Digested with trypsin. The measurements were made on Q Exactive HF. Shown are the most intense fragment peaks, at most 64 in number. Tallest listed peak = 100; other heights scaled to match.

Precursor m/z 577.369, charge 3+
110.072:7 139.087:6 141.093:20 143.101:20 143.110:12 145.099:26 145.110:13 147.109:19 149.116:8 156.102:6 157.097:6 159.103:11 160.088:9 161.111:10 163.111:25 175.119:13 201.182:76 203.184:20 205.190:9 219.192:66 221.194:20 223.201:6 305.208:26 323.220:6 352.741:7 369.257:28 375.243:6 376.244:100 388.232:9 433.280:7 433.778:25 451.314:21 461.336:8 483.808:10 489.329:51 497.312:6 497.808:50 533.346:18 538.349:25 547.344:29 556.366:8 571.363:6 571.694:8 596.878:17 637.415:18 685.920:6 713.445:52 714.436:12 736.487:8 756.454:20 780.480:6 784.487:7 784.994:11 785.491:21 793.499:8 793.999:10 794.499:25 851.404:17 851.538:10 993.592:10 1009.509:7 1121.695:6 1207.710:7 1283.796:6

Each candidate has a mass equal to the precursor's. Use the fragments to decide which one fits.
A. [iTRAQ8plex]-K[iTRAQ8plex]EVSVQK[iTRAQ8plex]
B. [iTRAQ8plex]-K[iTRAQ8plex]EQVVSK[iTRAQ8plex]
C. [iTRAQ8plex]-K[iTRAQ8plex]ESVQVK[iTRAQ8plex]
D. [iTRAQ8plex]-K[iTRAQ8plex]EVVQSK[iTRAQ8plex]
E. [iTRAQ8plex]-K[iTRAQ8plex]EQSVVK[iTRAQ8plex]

The answer is B. Looking at matched b and y ions, we get 4 for A, 10 for B, 4 for C, 6 for D and 6 for E.

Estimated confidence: very strong, 99%
Annotated peaks: b1++ at 369.257, b2++ at 433.778, y1 at 451.314, b3++ at 497.808, y2 at 538.349, b4++ at 547.344, precursor-H2O+++ at 571.363, precursor-NH3+++ at 571.694, b5++ at 596.878, y3 at 637.415, y4 at 736.487, y6 at 993.592